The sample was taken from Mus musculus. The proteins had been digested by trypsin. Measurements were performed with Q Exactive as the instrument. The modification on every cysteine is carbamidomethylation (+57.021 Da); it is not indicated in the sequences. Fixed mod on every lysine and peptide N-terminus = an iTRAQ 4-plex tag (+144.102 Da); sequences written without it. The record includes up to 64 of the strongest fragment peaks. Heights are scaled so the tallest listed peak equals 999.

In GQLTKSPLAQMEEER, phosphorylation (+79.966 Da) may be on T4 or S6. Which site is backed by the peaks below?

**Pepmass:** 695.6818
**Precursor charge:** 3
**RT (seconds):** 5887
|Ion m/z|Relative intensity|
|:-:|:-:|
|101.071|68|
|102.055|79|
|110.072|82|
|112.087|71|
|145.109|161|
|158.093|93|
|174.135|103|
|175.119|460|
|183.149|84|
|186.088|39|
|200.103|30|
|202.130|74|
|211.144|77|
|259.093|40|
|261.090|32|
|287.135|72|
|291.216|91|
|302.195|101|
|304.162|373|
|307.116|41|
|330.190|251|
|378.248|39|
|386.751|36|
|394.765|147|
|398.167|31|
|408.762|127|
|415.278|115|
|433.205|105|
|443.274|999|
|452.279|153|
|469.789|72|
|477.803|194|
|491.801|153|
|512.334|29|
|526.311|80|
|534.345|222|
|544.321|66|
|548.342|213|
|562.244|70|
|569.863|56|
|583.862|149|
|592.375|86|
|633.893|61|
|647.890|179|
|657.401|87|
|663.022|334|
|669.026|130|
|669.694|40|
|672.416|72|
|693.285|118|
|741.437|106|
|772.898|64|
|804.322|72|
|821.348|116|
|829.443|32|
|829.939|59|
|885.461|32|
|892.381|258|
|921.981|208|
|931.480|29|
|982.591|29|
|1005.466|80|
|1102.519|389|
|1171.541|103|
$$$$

For b5 2+ at 408.762 and b4 at 544.321, S6 gives a match and placement on T4 gives none. Site assignment: S6 (GQLTKS(+79.97)PLAQMEEER).

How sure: near certain, 99%
Interpreted peaks:
m/z 443.27: b3
m/z 175.12: y1
m/z 1102.52: y9
m/z 304.16: y2
m/z 663.02: precursor-H3PO4 3+
m/z 892.38: y7
m/z 330.19: b2
m/z 548.34: b8-H3PO4 2+
m/z 647.89: b10-H3PO4 2+
m/z 145.11: tag ion
m/z 491.80: b7-H3PO4 2+
m/z 583.86: b9-H3PO4 2+
m/z 408.76: b5 2+
m/z 693.29: y5
m/z 821.35: y6
m/z 415.28: a3
m/z 433.21: y3
m/z 174.14: a1
m/z 1171.54: y10-H3PO4
m/z 302.20: a2
m/z 158.09: y1-NH3
m/z 183.15: internal-PL-CO
m/z 526.31: b4-H2O
m/z 1005.47: y8
m/z 102.06: imm. E
m/z 211.14: internal-PL
m/z 202.13: b1
m/z 804.32: y6-NH3
m/z 287.14: y2-NH3
m/z 112.09: imm. R-NH3
m/z 562.24: y4
m/z 101.07: imm. Q
m/z 544.32: b4
m/z 772.90: y12-H3PO4 2+
m/z 829.94: y13-H3PO4 2+ 13C
m/z 259.09: internal-EE
m/z 261.09: internal-ME
m/z 829.44: y13-H3PO4 2+
m/z 200.10: internal-AQ
m/z 982.59: b7-H3PO4